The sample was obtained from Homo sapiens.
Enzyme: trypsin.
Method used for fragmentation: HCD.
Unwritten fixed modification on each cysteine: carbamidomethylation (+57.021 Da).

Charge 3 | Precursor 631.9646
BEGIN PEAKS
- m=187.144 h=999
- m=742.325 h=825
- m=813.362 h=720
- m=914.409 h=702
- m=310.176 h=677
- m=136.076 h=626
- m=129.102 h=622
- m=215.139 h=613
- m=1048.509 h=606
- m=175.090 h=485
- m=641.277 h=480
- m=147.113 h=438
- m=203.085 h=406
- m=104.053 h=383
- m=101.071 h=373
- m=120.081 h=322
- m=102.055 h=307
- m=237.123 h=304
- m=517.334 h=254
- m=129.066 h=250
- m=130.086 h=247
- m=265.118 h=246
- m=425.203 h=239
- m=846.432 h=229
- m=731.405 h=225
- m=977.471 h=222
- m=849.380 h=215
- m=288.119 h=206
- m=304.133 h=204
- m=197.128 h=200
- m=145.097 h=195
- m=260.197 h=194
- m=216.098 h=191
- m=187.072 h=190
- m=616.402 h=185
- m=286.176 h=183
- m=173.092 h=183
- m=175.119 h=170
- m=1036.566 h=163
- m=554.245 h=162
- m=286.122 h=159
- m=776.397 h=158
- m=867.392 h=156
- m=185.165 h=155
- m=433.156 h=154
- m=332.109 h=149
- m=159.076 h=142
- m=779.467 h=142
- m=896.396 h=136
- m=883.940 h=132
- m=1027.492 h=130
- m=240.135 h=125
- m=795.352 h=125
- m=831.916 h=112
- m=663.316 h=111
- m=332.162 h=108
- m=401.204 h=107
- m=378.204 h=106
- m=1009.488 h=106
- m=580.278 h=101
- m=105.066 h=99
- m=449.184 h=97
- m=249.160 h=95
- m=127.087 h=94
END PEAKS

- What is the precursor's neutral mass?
  Mass (neutral) 1892.872 Da, computed as (m/z − 1.00728) × 3.

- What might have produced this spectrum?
  MATYLTGELTATSEDYK (0.99)

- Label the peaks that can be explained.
  147.113 [y1], 310.176 [y2], 425.203 [y3], 554.245 [y4], 641.277 [y5], 742.325 [y6], 813.362 [y7], 914.409 [y8], 1027.492 [y9], 203.085 [b2], 304.133 [b3], 580.278 [b5], 867.392 [b8], 129.102 [y1-H2O], 130.086 [y1-NH3], 795.352 [y7-H2O], 896.396 [y8-H2O], 1009.488 [y9-H2O], 286.122 [b3-H2O], 449.184 [b4-H2O], 663.316 [b6-H2O], 849.380 [b8-H2O], 175.090 [a2], 145.097 [internal AT-CO], 159.076 [internal TG], 173.092 [internal AT], 187.072 [internal GE], 187.144 [internal LT-CO], 197.128 [internal LT-H2O], 215.139 [internal LT], 237.123 [internal TY-CO], 265.118 [internal TY], 286.176 [internal LTA], 288.119 [internal TGE], 332.109 [internal SED], 378.204 [internal TYL], 401.204 [internal LTGE], 433.156 [internal TSED], 102.055 [immonium E], 104.053 [immonium M], 136.076 [immonium Y]
Apparently also in the isolation window: GASQEEEKGAEYVASVLK/3 at m/z 632.32, with 129.066 [b2], 216.098 [b3], 260.197 [y2], 517.334 [y5], 616.402 [y6], 779.467 [y7], 1036.566 [y10]